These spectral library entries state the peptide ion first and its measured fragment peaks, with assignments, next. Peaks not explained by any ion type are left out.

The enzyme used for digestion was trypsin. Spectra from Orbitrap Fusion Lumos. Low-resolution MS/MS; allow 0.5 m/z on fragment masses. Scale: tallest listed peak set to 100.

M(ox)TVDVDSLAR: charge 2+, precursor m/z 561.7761
(120.1 11) (a1)
(175.2 12) (y1)
(221.2 17) (a2)
(249.1 39) (b2)
(330.3 12) (b3-H2O)
(348.2 16) (b3)
(446.3 26) (y4)
(463.3 8) (b4)
(553.0 37) (prec-H2O(2+))
(660.4 33) (y6)
(775.4 100) (y7)
(776.4 10) (y7+i)
(874.5 60) (y8)
(975.6 12) (y9)
Certainty: 0.99

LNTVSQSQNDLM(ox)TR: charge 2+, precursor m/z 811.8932
(175.2 13) (y1)
(200.1 9) (a2)
(211.1 13) (b2-NH3)
(228.2 70) (b2)
(276.2 19) (y2)
(311.2 76) (b3-H2O)
(329.3 100) (b3)
(410.2 37) (b4-H2O)
(423.3 19) (y3)
(428.4 14) (b4)
(497.4 10) (b5-H2O)
(536.3 25) (y4)
(651.4 17) (y5)
(689.4 10) (y12-H2O(2+))
(765.4 22) (y6)
(893.4 22) (y7)
(980.4 69) (y8)
(981.3 13) (y8+i)
(1108.4 17) (y9)
(1195.5 75) (y10)
(1196.5 12) (y10+i)
Certainty: 0.99

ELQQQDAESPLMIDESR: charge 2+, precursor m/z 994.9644
(175.2 19) (y1)
(215.1 26) (a2)
(225.1 24) (b2-H2O)
(244.2 45) (y2-H2O)
(262.2 68) (y2)
(353.2 50) (b3-H2O)
(371.2 20) (b3)
(391.2 61) (y3)
(481.2 24) (b4-H2O)
(506.2 60) (y4)
(619.3 41) (y5)
(750.3 31) (y6)
(845.4 23) (y7-H2O)
(930.8 33) (y16(2+))
(960.5 100) (y8)
(961.5 22) (y8+i)
(985.9 15) (prec-H2O(2+))
(1047.5 70) (y9)
(1048.4 16) (y9+i)
(1176.5 23) (y10)
(1247.6 25) (y11)
(1362.6 17) (y12)
Certainty: 0.99